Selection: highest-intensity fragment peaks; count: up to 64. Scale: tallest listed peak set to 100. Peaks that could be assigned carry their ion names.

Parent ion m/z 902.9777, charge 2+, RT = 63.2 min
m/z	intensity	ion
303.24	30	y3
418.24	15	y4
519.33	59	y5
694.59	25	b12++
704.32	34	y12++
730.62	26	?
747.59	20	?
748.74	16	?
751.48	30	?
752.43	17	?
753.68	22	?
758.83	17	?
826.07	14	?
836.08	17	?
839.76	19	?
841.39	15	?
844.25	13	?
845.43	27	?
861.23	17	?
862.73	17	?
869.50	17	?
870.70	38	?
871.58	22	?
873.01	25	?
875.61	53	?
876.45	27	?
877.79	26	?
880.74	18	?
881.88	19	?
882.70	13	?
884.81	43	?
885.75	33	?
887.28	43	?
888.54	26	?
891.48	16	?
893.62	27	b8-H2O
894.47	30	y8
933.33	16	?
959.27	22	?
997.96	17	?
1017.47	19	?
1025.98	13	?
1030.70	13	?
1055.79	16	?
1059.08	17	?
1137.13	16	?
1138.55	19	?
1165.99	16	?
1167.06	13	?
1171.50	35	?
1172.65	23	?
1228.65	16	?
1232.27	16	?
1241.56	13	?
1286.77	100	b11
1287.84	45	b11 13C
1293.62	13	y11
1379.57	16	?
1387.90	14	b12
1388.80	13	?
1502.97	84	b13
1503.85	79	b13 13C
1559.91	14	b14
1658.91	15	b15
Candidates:
  AIVDINREFLDTN[Deamidated]GVK (98%)
Matched intensity: 36%
Bond coverage: 8 of 15
Order not shown by the fragments: A1-D4, N6-E8, F9-D11

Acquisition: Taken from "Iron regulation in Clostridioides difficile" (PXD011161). The sample derives from Clostridioides difficile 050-P50-2011. The proteins were cleaved with trypsin. Instrument: LTQ Orbitrap Elite, CID. Fragment m/z values are accurate only to about 0.5.